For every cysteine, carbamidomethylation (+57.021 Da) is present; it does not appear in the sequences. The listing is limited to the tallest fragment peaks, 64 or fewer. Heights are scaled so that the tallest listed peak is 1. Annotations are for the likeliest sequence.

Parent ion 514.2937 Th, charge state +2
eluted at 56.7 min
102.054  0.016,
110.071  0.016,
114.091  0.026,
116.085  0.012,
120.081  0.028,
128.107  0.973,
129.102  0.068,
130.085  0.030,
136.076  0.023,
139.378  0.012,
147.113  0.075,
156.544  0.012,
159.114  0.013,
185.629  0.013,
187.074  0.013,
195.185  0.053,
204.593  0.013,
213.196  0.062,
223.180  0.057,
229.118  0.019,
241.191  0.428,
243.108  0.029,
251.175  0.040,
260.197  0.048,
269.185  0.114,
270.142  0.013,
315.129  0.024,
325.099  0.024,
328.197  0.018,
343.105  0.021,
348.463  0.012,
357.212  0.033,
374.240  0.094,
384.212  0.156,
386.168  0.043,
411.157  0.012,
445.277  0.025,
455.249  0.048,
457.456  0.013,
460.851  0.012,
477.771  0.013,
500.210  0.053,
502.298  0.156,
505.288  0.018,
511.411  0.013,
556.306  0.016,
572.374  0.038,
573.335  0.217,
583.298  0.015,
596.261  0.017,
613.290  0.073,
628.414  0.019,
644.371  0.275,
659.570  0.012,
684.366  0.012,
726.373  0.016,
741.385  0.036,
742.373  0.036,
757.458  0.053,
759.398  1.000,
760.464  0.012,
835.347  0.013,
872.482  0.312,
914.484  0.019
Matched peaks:
147.113  y1 +K
260.197  y2 +L
374.240  y3 +N
445.277  y4 +A
502.298  y5 +G
573.335  y6 +A
644.371  y7 +A
759.398  y8 +D
872.482  y9 +L
269.185  b2 +[Acetyl]-IL
384.212  b3 +D
455.249  b4 +A
129.102  y1-H2O
130.085  y1-NH3
357.212  y3-NH3
556.306  y6-NH3
741.385  y8-H2O
742.373  y8-NH3
251.175  b2-H2O
128.107  a1
241.191  a2
505.288  prec-H2O++
229.118  int LD
243.108  int GAN
315.129  int DAAG
Candidates:
1. [Acetyl]-ILDAAGANLK, high, 99%
Molecular formula: C45H78N12O15
Calculated mass: 1026.5710 Da
Precursor error: +1.8 ppm
Explained intensity: 82%
Taxon: Homo sapiens
Observed mass: 1026.573 Da

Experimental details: Organism: Homo sapiens. Protein digestion was performed with trypsin. Fragmentation mode: HCD.